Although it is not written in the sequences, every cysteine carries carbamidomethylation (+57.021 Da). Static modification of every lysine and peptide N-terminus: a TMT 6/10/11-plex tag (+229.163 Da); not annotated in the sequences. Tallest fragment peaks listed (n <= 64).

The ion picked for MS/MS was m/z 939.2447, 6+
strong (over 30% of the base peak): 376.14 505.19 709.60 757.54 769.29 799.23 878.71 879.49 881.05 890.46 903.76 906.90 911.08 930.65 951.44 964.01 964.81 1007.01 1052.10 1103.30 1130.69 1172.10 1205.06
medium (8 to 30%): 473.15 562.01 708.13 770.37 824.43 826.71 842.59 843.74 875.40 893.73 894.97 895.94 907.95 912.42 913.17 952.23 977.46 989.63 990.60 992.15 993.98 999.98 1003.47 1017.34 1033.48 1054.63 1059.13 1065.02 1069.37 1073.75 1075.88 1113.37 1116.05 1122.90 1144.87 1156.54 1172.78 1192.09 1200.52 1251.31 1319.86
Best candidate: no reliable match
Neutral mass: 5629.425 Da

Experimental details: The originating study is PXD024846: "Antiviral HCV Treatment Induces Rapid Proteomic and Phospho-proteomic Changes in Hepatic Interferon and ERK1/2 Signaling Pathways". Species: Homo sapiens. Recorded for this sample: material: liver biopsy; clinical group: chronic hepatitis C virus infection; treatment: before and after direct-acting antiviral therapy mixed in TMT plex. Instrument used: Orbitrap Fusion. The fragment scans are low resolution (about ±0.5 m/z).